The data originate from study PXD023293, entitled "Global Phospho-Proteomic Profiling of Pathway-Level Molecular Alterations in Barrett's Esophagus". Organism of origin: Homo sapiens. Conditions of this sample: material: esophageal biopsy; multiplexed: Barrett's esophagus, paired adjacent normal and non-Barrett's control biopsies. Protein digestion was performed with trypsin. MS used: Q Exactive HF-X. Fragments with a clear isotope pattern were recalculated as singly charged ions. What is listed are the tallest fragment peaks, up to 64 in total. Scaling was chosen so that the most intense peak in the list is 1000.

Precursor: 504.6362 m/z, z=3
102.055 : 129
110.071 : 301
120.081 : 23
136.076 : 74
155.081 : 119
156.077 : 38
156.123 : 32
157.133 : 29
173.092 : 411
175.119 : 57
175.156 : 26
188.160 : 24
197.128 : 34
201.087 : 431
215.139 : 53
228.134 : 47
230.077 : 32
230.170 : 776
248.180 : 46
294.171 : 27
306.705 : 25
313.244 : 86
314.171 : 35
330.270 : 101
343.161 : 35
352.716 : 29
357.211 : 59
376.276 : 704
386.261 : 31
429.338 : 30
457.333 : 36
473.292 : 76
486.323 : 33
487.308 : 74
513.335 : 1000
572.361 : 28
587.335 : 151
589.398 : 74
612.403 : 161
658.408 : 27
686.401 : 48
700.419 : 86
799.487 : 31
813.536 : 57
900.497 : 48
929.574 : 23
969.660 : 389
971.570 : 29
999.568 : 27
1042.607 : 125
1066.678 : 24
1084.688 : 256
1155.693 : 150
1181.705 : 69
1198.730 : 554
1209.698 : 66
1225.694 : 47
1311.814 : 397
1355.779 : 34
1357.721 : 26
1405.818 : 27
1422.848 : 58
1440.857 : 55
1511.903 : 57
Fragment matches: 376.276 is y1 +K(+229.16); 513.335 is y2 +H; 612.403 is y3 +V; 306.705 is y3 2+; 969.660 is y4 +K(+229.16); 1084.688 is y5 +D; 1198.730 is y6 +N; 1311.814 is y7 +L; 1440.857 is y8 +E; 201.087 is b2 +AE; 314.171 is b3 +L; 900.497 is b6 +NDK(+229.16); 999.568 is b7 +V; 1066.678 is y5-H2O; 1181.705 is y6-NH3; 1422.848 is y8-H2O; 173.092 is a2; 971.570 is a7; 1511.903 is precursor; 228.134 is internal LN; 230.077 is internal ND; 343.161 is internal LND; 429.338 is internal K(+229.16)V-CO; 457.333 is internal K(+229.16)V; 473.292 is internal DK(+229.16); 572.361 is internal DK(+229.16)V; 587.335 is internal NDK(+229.16); 686.401 is internal NDK(+229.16)V; 700.419 is internal LNDK(+229.16); 102.055 is Imm-E; 110.071 is Imm-H; 230.170 is tag ion
What it could be: {"AELNDK(+229.16)VHK(+229.16)": "99%"}
Formula: C61[13C]8H116N16[15N]2O19; Mass error: -0.4 ppm; Bond coverage: 8 of 8; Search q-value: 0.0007; Measured neutral mass: 1510.887 Da; Order taken from the database: none